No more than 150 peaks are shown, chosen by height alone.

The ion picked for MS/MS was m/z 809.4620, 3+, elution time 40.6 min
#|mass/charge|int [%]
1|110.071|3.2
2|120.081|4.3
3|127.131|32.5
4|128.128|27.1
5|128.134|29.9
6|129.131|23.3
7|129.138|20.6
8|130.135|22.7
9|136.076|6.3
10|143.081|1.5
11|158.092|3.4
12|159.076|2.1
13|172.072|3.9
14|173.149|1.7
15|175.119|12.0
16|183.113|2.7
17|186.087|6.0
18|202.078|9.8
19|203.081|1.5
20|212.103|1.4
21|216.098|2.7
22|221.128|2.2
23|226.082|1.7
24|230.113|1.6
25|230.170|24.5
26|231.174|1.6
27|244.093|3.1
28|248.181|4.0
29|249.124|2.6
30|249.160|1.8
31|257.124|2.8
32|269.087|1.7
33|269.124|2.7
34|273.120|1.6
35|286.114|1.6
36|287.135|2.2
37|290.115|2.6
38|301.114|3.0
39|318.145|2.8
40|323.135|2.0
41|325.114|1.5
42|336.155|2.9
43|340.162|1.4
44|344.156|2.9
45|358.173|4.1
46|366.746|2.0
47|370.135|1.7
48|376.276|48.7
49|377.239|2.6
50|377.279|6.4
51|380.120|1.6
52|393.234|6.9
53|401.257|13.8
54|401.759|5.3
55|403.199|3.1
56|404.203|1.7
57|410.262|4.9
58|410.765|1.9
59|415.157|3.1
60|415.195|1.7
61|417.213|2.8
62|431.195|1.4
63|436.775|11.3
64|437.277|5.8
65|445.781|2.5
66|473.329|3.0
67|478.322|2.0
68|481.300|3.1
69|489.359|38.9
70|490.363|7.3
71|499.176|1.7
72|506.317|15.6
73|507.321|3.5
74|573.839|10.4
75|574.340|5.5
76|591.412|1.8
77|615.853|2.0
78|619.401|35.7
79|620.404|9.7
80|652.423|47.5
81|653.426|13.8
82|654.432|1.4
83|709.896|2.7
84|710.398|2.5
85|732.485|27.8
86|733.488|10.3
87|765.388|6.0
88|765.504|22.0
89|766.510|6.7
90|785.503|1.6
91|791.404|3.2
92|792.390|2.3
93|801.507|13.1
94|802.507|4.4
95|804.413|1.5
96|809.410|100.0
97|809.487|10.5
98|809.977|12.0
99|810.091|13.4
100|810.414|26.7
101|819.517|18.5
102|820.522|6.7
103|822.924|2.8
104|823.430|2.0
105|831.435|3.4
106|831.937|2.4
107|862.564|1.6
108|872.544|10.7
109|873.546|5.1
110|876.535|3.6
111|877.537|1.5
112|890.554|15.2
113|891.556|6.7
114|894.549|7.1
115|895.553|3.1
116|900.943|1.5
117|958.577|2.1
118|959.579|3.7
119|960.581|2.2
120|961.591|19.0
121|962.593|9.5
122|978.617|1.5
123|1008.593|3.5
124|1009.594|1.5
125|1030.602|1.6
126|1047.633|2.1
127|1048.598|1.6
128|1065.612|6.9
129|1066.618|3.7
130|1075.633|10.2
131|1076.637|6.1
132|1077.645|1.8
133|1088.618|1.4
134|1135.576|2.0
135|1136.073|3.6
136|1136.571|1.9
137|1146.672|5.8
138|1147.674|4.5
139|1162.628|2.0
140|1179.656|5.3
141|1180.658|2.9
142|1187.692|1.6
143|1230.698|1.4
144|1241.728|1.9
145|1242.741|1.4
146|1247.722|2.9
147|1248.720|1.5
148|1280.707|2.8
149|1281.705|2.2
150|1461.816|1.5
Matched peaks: y1 +K(+229.16) (376.276), y2 +I (489.359), y3 +Y (652.423), y4 +L (765.504), y5 +E (894.549), y6 +N (1008.593), y7 +G (1065.612), y8 +N (1179.656), y9 +T (1280.707), b1 +(+229.16)-Y (393.234), b2 +L (506.317), b3 +I (619.401), b4 +I (732.485), b5 +S (819.517), b6 +A (890.554), b7 +A (961.591), b8 +N (1075.633), b9 +A (1146.672), b10 +T (1247.722), y5-H2O (876.535), y8-NH3 (1162.628), b5-H2O (801.507), b6-H2O (872.544), b10-NH3 (1230.698), a2 (478.322), a3 (591.412), a6 (862.564), a8 (1047.633), int AA (143.081), int AN-CO (158.092), int SA (159.076), int NG (172.072), int AN (186.087), int SAA-H2O (212.103), int TN (216.098), int NE-H2O (226.082), int SAA (230.113), int NE (244.093), int AAN (257.124), int NAT-H2O (269.124), int TNG (273.120), int NGN (286.114), int NAT (287.135), int GNE (301.114), int SAAN (344.156), int ANAT (358.173), int NGNE (415.157), Imm-Y (136.076), cleaved tag (230.170), tag reporter (127.131), tag reporter (128.128), tag reporter (128.134), tag reporter (129.131), tag reporter (129.138), tag reporter (130.135), cleaved tag+i (231.174), y1+i (377.279), y2+i (490.363), b2+i (507.321), b3+i (620.404), y3+i (653.426), y3+2i (654.432), b4+i (733.488), y4+i (766.510), b5-H2O+i (802.507), b5+i (820.522), b6-H2O+i (873.546), y5-H2O+i (877.537), b6+i (891.556), y5+i (895.553), b7+i (962.593), y6+i (1009.594), y7+i (1066.618), b8+i (1076.637), b8+2i (1077.645), b9+i (1147.674), y8+i (1180.658), b10+i (1248.720), y9+i (1281.705)
Match: (+229.16)-YLIISAANATNGNELYIK(+229.16) (almost certain)
Modified residues: a TMT 6/10/11-plex tag on the N-terminus and a TMT 6/10/11-plex tag on K18
Calculated mass: 2425.3623 Da
Matched intensity: 66%
Backbone bonds with an ion: 17 of 17
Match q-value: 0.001
Precursor neutral mass: 2425.364 Da
Order not shown by the fragments: none

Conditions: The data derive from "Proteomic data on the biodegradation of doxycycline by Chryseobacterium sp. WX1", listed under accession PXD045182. This one is from Chryseobacterium sp. P567. Conditions of this sample: strain: WX1; material: cells; time: 24 h; medium: doxycycline degradation medium. Protease used: trypsin. Note that the data were acquired on Orbitrap Exploris 480 with HCD fragmentation.